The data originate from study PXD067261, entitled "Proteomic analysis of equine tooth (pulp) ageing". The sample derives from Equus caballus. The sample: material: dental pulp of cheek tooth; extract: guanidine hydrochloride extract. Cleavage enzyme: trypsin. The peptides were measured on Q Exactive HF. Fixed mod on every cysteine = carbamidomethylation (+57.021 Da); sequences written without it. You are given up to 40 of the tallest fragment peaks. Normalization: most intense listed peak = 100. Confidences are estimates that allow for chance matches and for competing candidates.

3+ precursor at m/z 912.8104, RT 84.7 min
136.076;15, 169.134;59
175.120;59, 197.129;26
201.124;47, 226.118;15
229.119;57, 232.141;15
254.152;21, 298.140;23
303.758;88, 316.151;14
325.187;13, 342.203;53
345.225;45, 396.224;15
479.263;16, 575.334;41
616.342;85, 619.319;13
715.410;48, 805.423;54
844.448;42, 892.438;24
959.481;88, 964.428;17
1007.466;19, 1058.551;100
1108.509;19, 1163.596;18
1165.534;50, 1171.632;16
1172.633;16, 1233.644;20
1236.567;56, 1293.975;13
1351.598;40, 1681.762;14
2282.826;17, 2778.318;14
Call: LDSLTTSFGFPVGAATLVDEVGVDVAR
How sure: 90%
Modifications: none
Monoisotopic mass: 2735.4018 Da
Intensity explained: 55%
Bonds covered: 10 of 26
Observed mass: 2735.409 Da
Residues whose order the peaks leave open: L1-D2, L4-T16, G22-D24, V25-A26
Fragment matches:
136.076;15 unknown, 169.134;59 int(PV-CO)
175.120;59 y1, 197.129;26 int(PV)
201.124;47 a2, 226.118;15 unknown
229.119;57 b2, 232.141;15 unknown
254.152;21 int(PVG), 298.140;23 b3-H2O
303.758;88 unknown, 316.151;14 b3
325.187;13 int(PVGA), 342.203;53 unknown
345.225;45 y3, 396.224;15 int(PVGAA)
479.263;16 unknown, 575.334;41 unknown
616.342;85 y6, 619.319;13 unknown
715.410;48 y7, 805.423;54 unknown
844.448;42 y8, 892.438;24 unknown
959.481;88 y9, 964.428;17 unknown
1007.466;19 unknown, 1058.551;100 y10
1108.509;19 unknown, 1163.596;18 unknown
1165.534;50 unknown, 1171.632;16 y11
1172.633;16 y11 isotope, 1233.644;20 unknown
1236.567;56 unknown, 1293.975;13 unknown
1351.598;40 unknown, 1681.762;14 unknown
2282.826;17 unknown, 2778.318;14 unknown